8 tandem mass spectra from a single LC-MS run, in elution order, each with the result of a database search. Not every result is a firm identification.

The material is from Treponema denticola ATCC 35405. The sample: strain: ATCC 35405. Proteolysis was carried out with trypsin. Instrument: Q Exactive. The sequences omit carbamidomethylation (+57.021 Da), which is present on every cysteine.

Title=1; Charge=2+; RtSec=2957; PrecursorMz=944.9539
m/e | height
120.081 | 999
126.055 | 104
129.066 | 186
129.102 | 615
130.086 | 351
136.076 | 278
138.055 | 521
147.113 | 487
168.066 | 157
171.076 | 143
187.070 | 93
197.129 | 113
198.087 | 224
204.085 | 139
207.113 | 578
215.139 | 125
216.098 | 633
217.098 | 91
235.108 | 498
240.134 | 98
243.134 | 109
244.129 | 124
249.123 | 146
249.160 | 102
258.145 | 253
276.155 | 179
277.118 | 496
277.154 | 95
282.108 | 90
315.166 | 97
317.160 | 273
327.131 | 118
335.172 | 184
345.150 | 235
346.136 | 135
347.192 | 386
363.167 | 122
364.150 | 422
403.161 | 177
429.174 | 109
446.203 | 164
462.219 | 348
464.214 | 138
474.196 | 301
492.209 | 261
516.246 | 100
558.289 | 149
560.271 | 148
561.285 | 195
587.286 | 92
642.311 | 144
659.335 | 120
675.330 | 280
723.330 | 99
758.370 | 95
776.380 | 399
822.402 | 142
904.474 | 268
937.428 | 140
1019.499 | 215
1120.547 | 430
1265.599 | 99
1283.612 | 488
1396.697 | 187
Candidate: GASFEIYTDKTNVDAEK with an M+1 precursor (confidence 99%)
Chemical formula: C82H126N20O31
Bonds covered: 15 of 16
From protein: Uncharacterized protein (TDE_0022, Q73RR3)
Peaks accounted for: 147.11 -> y(1) +K, 276.16 -> y(2) +E, 347.19 -> y(3) +A, 462.22 -> y(4) +D, 561.29 -> y(5) +V, 675.33 -> y(6) +N, 776.38 -> y(7) +T, 904.47 -> y(8) +K, 1019.50 -> y(9) +D, 1120.55 -> y(10) +T, 1283.61 -> y(11) +Y, 642.31 -> y(11)++, 1396.70 -> y(12) +I, 129.07 -> b(2) +GA, 216.10 -> b(3) +S, 363.17 -> b(4) +F, 492.21 -> b(5) +E, 129.10 -> y(1)-H2O, 130.09 -> y(1)-NH3, 258.15 -> y(2)-H2O, 758.37 -> y(7)-H2O, 1265.60 -> y(11)-H2O, 198.09 -> b(3)-H2O, 474.20 -> b(5)-H2O, 587.29 -> b(6)-H2O, 335.17 -> a(4), 464.21 -> a(5), 187.07 -> internal-DA, 207.11 -> internal-SF-CO, 215.14 -> internal-EI-CO, 217.10 -> internal-SF-H2O, 235.11 -> internal-SF, 243.13 -> internal-EI, 244.13 -> internal-DK, 249.12 -> internal-FE-CO, 249.16 -> internal-IY-CO, 277.12 -> internal-FE, 277.15 -> internal-IY, 315.17 -> internal-TNV, 364.15 -> internal-SFE, 120.08 -> F immonium, 136.08 -> Y immonium

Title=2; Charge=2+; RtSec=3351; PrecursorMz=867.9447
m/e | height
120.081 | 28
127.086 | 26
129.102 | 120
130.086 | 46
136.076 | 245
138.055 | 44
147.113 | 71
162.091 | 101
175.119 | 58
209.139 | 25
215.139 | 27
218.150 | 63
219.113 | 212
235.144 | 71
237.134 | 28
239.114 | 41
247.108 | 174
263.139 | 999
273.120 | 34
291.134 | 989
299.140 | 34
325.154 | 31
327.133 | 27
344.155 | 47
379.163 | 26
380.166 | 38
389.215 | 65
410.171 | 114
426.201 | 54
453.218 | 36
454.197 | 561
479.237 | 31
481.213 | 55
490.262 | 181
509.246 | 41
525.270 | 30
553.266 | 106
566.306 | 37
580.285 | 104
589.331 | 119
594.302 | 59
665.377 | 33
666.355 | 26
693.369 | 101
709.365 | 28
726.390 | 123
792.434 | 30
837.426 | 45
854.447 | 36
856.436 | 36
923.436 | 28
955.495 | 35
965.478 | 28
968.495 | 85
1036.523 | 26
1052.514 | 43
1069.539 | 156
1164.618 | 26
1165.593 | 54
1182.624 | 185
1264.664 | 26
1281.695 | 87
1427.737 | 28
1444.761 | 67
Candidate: (+26)-TYYVLTNQHVTGNAK (confidence 85%) or anything else (confidence 15%)
Mass error: +0.7 ppm
Bonds covered: 12 of 14
From protein: Trypsin domain/PDZ domain protein (TDE_2300, Q73KB9)
Peaks accounted for: 147.11 -> y(1) +K, 218.15 -> y(2) +A, 389.22 -> y(4) +GN, 490.26 -> y(5) +T, 589.33 -> y(6) +V, 726.39 -> y(7) +H, 854.45 -> y(8) +Q, 968.50 -> y(9) +N, 1069.54 -> y(10) +T, 1182.62 -> y(11) +L, 1281.70 -> y(12) +V, 1444.76 -> y(13) +Y, 291.13 -> b(2) +(+26)-TY, 454.20 -> b(3) +Y, 553.27 -> b(4) +V, 666.36 -> b(5) +L, 129.10 -> y(1)-H2O, 130.09 -> y(1)-NH3, 709.37 -> y(7)-NH3, 837.43 -> y(8)-NH3, 1052.51 -> y(10)-NH3, 1164.62 -> y(11)-H2O, 1165.59 -> y(11)-NH3, 1264.66 -> y(12)-NH3, 1427.74 -> y(13)-NH3, 263.14 -> a(2), 426.20 -> a(3), 525.27 -> a(4), 209.14 -> internal-HV-CO, 215.14 -> internal-LT, 237.13 -> internal-HV, 273.12 -> internal-TGN, 299.14 -> internal-YY-CO, 327.13 -> internal-YY, 344.16 -> internal-TNQ, 380.17 -> internal-NQH, 479.24 -> internal-NQHV, 481.21 -> internal-TNQH, 136.08 -> Y immonium

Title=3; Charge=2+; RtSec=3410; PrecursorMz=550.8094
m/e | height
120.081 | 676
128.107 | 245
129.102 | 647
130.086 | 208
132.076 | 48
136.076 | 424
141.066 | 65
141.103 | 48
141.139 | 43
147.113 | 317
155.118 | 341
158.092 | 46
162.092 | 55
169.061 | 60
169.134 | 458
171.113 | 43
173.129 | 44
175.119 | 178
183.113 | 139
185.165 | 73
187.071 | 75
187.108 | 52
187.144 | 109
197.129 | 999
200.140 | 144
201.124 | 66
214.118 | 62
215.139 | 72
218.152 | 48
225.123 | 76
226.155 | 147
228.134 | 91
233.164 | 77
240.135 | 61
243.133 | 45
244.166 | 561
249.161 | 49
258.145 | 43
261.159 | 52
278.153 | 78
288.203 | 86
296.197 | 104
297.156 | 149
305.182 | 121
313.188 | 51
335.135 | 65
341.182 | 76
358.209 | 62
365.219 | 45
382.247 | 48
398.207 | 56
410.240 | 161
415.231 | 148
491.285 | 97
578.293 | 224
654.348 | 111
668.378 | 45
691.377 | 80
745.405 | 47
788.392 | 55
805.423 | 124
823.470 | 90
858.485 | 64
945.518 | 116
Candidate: (+26)-LGVNIYGNPK (confidence 90%)
Mass error: +1.5 ppm
Bonds covered: 8 of 9
From protein: Small ribosomal subunit protein uS4 (rpsD, Q73LC2)
Peaks accounted for: 147.11 -> y(1) +K, 244.17 -> y(2) +P, 358.21 -> y(3) +N, 415.23 -> y(4) +G, 578.29 -> y(5) +Y, 691.38 -> y(6) +I, 805.42 -> y(7) +N, 197.13 -> b(2) +(+26)-LG, 296.20 -> b(3) +V, 410.24 -> b(4) +N, 129.10 -> y(1)-H2O, 130.09 -> y(1)-NH3, 226.16 -> y(2)-H2O, 341.18 -> y(3)-NH3, 398.21 -> y(4)-NH3, 788.39 -> y(7)-NH3, 668.38 -> b(6)-H2O, 169.13 -> a(2), 382.25 -> a(4), 200.14 -> internal-NI-CO, 214.12 -> internal-VN, 228.13 -> internal-NI, 335.14 -> internal-YGN, 136.08 -> Y immonium

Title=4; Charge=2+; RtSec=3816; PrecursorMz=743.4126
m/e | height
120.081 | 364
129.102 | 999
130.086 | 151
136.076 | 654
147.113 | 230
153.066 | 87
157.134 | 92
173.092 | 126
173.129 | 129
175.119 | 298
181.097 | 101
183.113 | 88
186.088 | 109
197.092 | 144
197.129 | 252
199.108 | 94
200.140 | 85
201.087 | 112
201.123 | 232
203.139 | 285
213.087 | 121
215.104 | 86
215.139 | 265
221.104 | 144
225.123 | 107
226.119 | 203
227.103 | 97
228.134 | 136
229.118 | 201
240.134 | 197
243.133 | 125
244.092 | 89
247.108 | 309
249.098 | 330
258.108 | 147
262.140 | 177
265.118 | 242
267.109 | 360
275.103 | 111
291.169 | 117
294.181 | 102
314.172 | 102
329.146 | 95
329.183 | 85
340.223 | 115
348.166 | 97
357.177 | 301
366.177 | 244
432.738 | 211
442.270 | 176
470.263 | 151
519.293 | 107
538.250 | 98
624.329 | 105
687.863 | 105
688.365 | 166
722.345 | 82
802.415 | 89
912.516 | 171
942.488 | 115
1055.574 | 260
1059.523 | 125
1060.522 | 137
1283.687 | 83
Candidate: IKEAITAAGGE(me)VEIA (confidence 40%) or anything else (confidence 60%)
Peaks accounted for: 203.14 -> y(2) +IA, 442.27 -> b(4), 912.52 -> b(10), 1055.57 -> b(11) +E(me), 1283.69 -> b(13) +VE, 314.17 -> y(3)-H2O

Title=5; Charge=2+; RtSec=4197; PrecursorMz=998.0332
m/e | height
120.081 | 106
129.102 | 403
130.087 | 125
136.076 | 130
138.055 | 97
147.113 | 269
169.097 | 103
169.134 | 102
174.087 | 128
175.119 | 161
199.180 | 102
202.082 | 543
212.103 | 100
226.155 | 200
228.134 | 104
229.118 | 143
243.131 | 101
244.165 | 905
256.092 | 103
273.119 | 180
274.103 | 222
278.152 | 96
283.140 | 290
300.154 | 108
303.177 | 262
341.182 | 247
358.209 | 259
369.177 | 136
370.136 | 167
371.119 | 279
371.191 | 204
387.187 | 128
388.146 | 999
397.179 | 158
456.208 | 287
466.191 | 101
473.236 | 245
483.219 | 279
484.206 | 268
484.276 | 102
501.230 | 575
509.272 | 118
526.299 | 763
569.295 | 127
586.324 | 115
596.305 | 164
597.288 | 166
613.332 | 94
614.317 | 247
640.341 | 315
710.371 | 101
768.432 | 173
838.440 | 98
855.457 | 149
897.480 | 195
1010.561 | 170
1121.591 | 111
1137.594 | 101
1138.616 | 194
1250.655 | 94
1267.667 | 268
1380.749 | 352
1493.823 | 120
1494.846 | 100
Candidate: NSADLILEQIEKNPANPK with an M+1 precursor (confidence 99%)
Chemical formula: C86H144N24O30
Bonds covered: 15 of 17
From protein: Serine aminopeptidase S33 domain-containing protein (TDE_0877, Q73PC2)
Peaks accounted for: 147.11 -> y(1) +K, 244.17 -> y(2) +P, 358.21 -> y(3) +N, 526.30 -> y(5) +PA, 640.34 -> y(6) +N, 768.43 -> y(7) +K, 897.48 -> y(8) +E, 1010.56 -> y(9) +I, 1138.62 -> y(10) +Q, 1267.67 -> y(11) +E, 1380.75 -> y(12) +L, 1493.82 -> y(13) +I, 202.08 -> b(2) +NS, 273.12 -> b(3) +A, 388.15 -> b(4) +D, 501.23 -> b(5) +L, 614.32 -> b(6) +I, 129.10 -> y(1)-H2O, 130.09 -> y(1)-NH3, 226.16 -> y(2)-H2O, 341.18 -> y(3)-NH3, 509.27 -> y(5)-NH3, 1121.59 -> y(10)-NH3, 256.09 -> b(3)-NH3, 370.14 -> b(4)-H2O, 371.12 -> b(4)-NH3, 483.22 -> b(5)-H2O, 484.21 -> b(5)-NH3, 596.31 -> b(6)-H2O, 597.29 -> b(6)-NH3, 710.37 -> b(7)-NH3, 174.09 -> a(2), 473.24 -> a(5), 586.32 -> a(6), 169.10 -> internal-PA, 212.10 -> internal-NP, 229.12 -> internal-DL, 274.10 -> internal-SAD, 283.14 -> internal-NPA, 300.15 -> internal-ADL, 371.19 -> internal-LEQ, 387.19 -> internal-SADL, 484.28 -> internal-ILEQ

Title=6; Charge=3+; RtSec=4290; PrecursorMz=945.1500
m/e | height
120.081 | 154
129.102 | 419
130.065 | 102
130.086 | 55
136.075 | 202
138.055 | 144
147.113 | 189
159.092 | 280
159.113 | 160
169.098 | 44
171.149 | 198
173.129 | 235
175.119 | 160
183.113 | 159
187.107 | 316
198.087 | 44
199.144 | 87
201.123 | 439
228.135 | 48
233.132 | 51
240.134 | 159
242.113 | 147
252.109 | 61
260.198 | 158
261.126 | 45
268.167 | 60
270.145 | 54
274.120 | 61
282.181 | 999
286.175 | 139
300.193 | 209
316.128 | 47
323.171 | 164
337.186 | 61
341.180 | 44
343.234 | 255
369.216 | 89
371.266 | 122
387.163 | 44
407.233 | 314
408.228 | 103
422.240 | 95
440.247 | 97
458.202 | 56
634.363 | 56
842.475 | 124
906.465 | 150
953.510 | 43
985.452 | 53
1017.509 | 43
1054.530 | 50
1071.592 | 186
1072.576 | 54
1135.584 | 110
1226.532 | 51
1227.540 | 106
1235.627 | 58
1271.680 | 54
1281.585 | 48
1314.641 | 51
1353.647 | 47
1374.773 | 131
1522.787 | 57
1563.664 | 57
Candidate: LSVVSASWETSVNHTVTQGTNNIM(ox)LK with an M+1 precursor (confidence 85%) or anything else (confidence 15%)
Chemical formula: C121H198N34O42S
Bonds covered: 8 of 25
From protein: Antigen, putative (TDE_2068, Q73KZ9)
Peaks accounted for: 147.11 -> y(1) +K, 260.20 -> y(2) +L, 407.23 -> y(3) +M(ox), 634.36 -> y(5) +NI, 906.47 -> y(8) +GTN, 1135.58 -> y(10) +TQ, 201.12 -> b(2) +LS, 300.19 -> b(3) +V, 129.10 -> y(1)-H2O, 130.09 -> y(1)-NH3, 343.23 -> y(3)-CH4SO, 842.48 -> y(8)-CH4SO, 1017.51 -> y(9)-NH3, 183.11 -> b(2)-H2O, 282.18 -> b(3)-H2O, 173.13 -> a(2), 268.17 -> internal-SVV-H2O, 286.18 -> internal-SVV, 387.16 -> internal-GTNN, 159.09 -> W immonium

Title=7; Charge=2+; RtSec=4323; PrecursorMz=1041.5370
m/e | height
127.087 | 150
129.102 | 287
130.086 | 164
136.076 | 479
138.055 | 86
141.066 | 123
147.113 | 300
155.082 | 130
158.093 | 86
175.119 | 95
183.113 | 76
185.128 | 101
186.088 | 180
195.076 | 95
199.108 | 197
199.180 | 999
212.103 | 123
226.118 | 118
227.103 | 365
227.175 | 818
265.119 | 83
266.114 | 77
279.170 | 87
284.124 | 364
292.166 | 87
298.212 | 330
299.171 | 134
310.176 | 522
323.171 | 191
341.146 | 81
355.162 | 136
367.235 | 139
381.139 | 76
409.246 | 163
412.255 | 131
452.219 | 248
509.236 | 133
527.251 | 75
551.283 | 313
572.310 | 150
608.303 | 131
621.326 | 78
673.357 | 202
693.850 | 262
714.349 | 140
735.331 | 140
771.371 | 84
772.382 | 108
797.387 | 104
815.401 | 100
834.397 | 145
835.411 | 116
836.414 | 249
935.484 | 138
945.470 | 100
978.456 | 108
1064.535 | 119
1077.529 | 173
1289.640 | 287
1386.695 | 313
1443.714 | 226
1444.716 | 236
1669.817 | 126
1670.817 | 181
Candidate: LIANPEGPPQEVYTYVYK with an M+1 precursor (confidence 99%)
Chemical formula: C98H145N21O29
Bonds covered: 14 of 17
From protein: PolyA polymerase family protein (TDE_1726, Q73LY6)
Peaks accounted for: 147.11 -> y(1) +K, 310.18 -> y(2) +Y, 409.25 -> y(3) +V, 572.31 -> y(4) +Y, 673.36 -> y(5) +T, 836.41 -> y(6) +Y, 935.48 -> y(7) +V, 1064.54 -> y(8) +E, 1289.64 -> y(10) +PQ, 1386.70 -> y(11) +P, 693.85 -> y(11)++, 1443.71 -> y(12) +G, 1669.82 -> y(14) +PE, 835.41 -> y(14)++, 227.18 -> b(2) +LI, 298.21 -> b(3) +A, 412.26 -> b(4) +N, 129.10 -> y(1)-H2O, 130.09 -> y(1)-NH3, 292.17 -> y(2)-H2O, 621.33 -> b(6)-NH3, 199.18 -> a(2), 127.09 -> internal-GP-CO, 155.08 -> internal-GP, 158.09 -> internal-AN-CO, 185.13 -> internal-IA, 186.09 -> internal-AN, 199.11 -> internal-PE-CO, 212.10 -> internal-NP, 226.12 -> internal-PQ, 227.10 -> internal-PE, 265.12 -> internal-YT, 266.11 -> internal-PEG-H2O, 284.12 -> internal-PEG, 299.17 -> internal-IAN, 323.17 -> internal-PPQ, 341.15 -> internal-NPE, 355.16 -> internal-PQE, 527.25 -> internal-VYTY, 551.28 -> internal-PPQEV, 714.35 -> internal-PPQEVY, 136.08 -> Y immonium, 1444.72 -> y(12) iso1, 1670.82 -> y(14) iso1

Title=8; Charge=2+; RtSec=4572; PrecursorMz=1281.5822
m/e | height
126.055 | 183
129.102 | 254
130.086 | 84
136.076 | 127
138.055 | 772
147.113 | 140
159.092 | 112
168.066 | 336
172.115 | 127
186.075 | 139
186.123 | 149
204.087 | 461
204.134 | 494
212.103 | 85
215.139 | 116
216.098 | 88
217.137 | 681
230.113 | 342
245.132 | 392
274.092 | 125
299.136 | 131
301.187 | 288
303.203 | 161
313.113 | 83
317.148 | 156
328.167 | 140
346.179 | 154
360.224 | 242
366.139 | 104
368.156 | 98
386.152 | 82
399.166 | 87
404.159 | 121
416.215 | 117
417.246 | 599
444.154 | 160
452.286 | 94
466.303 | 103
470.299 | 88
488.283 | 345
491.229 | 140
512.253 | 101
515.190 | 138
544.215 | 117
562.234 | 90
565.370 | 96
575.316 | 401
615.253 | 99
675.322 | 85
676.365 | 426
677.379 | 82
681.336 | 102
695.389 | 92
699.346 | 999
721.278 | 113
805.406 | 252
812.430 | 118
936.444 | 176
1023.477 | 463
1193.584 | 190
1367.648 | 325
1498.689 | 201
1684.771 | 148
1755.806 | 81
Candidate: MITQSGGMAWMSSGISMETSAGGVGK with an M+1 precursor (confidence 99%)
Chemical formula: C105H173N29O37S4
Bonds covered: 18 of 25
From protein: TIGR00266 family protein (TDE_0845, Q73PF4)
Peaks accounted for: 147.11 -> y(1) +K, 204.13 -> y(2) +G, 303.20 -> y(3) +V, 360.22 -> y(4) +G, 417.25 -> y(5) +G, 488.28 -> y(6) +A, 575.32 -> y(7) +S, 676.37 -> y(8) +T, 805.41 -> y(9) +E, 936.44 -> y(10) +M, 1023.48 -> y(11) +S, 1193.58 -> y(13) +GI, 1367.65 -> y(15) +SS, 1498.69 -> y(16) +M, 1684.77 -> y(17) +W, 1755.81 -> y(18) +A, 245.13 -> b(2) +MI, 346.18 -> b(3) +T, 129.10 -> y(1)-H2O, 130.09 -> y(1)-NH3, 186.12 -> y(2)-H2O, 328.17 -> b(3)-H2O, 217.14 -> a(2), 212.10 -> internal-TQ-H2O, 215.14 -> internal-IT, 216.10 -> internal-QS, 230.11 -> internal-TQ, 299.14 -> internal-TQS-H2O, 317.15 -> internal-TQS, 159.09 -> W immonium